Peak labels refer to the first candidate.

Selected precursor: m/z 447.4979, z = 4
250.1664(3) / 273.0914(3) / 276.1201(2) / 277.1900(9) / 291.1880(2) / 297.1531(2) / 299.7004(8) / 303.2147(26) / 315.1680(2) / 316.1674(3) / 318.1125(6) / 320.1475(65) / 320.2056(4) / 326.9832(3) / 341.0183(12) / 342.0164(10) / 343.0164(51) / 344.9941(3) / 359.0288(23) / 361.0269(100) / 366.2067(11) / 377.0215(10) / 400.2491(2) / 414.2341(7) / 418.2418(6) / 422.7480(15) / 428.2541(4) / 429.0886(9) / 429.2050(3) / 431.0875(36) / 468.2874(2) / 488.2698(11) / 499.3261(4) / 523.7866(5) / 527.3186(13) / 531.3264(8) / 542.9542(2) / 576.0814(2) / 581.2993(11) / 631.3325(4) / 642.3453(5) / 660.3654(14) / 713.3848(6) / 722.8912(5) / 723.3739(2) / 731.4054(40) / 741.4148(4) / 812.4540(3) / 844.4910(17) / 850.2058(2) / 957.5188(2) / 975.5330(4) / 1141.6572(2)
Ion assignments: 303.2147 = y2 | 418.2418 = y3 | 531.3264 = y4 | 660.3654 = y5 | 731.4054 = y6 | 366.2067 = y6++ | 844.4910 = y7 | 422.7480 = y7++ | 975.5330 = y8 | 488.2698 = y8++ | 523.7866 = y9++ | 581.2993 = y10++ | 722.8912 = y13++ | 414.2341 = b4 | 527.3186 = b5 | 741.4148 = b7 | 812.4540 = b8 | 957.5188 = y8-H2O | 499.3261 = a5 | 315.1680 = int DKA | 316.1674 = int AMI | 318.1125 = int DAM | 428.2541 = int DKAL
Ranked matches:
* VDKALVDAMIAEIDKR [high]
PTMs: none | Elemental formula: C77H135N21O25S | Calculated mass: 1785.9659 Da | Share of listed intensity explained: 36% | Bond coverage: 12 of 15 | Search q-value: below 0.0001 | Neutral mass: 1785.962 Da | Stretches of unproven order: V1-K3, K15-R16

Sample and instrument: The sample was taken from Myxococcus xanthus. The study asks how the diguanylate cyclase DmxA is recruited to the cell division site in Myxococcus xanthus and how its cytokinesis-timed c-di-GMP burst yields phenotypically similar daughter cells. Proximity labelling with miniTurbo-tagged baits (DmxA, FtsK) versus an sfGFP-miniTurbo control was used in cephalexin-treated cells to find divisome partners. Conditions of this sample: material: cells; treatment: biotin 100 µM and cephalexin 35 µg/ml; time: 4 h; medium: 1% CTT liquid medium; extract: streptavidin enrichment of biotinylated proteins, on-bead tryptic digest. The peptides result from digestion with trypsin. The peptide ions were fragmented by HCD; the mass spectrometer was Orbitrap Exploris 480.